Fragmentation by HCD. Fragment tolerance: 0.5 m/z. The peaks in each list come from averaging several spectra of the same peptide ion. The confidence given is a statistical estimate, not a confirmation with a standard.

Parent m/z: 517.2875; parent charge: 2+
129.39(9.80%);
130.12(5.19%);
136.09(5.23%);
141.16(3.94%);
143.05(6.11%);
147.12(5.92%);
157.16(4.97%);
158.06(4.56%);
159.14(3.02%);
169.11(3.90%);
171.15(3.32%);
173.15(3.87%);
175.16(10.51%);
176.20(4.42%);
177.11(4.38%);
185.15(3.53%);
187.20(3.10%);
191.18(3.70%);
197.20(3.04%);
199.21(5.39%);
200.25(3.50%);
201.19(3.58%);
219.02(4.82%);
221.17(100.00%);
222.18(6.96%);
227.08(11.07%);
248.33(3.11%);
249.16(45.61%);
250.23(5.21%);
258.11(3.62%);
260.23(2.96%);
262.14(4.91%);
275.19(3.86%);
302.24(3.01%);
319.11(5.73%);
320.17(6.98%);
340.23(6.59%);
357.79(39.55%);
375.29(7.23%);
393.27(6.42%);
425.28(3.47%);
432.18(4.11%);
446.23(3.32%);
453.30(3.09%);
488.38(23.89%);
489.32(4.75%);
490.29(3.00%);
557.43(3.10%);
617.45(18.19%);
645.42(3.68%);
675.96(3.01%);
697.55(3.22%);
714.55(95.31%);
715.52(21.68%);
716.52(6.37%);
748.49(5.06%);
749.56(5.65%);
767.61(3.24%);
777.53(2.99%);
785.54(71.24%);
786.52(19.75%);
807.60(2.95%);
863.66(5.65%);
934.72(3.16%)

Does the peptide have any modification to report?
None.

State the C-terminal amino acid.
The residue is arginine (R).

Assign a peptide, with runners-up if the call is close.
TFAPELLSR
Posterior probability: 0.99
Next best: none found

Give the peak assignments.
a2 = 221.17, y6 = 714.55, y7 = 785.54, b2 = 249.16, y6(2+) = 357.79, y4 = 488.38, y6 M+1 = 715.52, y7 M+1 = 786.52, y5 = 617.45, y1 = 175.16, y3 = 375.29, b3 = 320.17, y1-H2O = 157.16, y2 = 262.14, y4 M+1 = 489.32, b3-H2O = 302.24